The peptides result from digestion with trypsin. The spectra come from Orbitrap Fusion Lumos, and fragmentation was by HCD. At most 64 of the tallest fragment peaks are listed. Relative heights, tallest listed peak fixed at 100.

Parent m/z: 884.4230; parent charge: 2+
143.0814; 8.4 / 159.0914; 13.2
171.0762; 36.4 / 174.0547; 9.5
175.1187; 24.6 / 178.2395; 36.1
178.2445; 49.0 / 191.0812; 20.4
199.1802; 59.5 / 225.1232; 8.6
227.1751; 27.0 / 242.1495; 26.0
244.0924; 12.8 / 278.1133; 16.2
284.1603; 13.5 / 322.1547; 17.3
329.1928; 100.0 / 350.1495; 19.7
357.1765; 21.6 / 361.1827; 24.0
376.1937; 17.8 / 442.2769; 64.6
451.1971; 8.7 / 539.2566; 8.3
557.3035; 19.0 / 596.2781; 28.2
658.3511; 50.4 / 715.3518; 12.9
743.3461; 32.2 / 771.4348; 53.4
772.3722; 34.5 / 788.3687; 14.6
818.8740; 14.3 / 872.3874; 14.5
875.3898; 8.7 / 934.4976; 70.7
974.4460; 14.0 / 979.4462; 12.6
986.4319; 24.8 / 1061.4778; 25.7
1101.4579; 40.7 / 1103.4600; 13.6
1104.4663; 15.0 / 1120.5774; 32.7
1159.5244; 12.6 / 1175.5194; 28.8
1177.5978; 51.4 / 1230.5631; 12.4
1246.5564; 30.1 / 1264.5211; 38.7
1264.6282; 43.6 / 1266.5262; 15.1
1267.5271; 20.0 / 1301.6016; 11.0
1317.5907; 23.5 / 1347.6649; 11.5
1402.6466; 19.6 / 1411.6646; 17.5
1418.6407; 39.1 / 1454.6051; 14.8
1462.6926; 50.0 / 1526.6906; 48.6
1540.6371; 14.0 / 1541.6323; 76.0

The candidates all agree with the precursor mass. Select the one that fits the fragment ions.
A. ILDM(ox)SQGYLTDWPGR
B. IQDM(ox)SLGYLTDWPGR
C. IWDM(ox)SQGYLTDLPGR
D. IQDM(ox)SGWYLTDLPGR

The peptide is IQDM(ox)SGWYLTDLPGR (D). Matched b and y ion counts: 3 for A, 8 for B, 7 for C and 14 for D.

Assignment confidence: very high
Annotated peaks: {"159.0914": "imm. W", "175.1187": "y(1)", "225.1232": "b(2)-NH3", "242.1495": "b(2)", "329.1928": "y(3)", "357.1765": "b(3)", "442.2769": "y(4)", "557.3035": "y(5)", "658.3511": "y(6)", "771.4348": "y(7)", "818.8740": "y(14)-H2O++", "934.4976": "y(8)", "1120.5774": "y(9)", "1177.5978": "y(10)", "1264.6282": "y(11)", "1347.6649": "y(12)-CH4SO", "1411.6646": "y(12)", "1462.6926": "y(13)-CH4SO", "1526.6906": "y(13)"}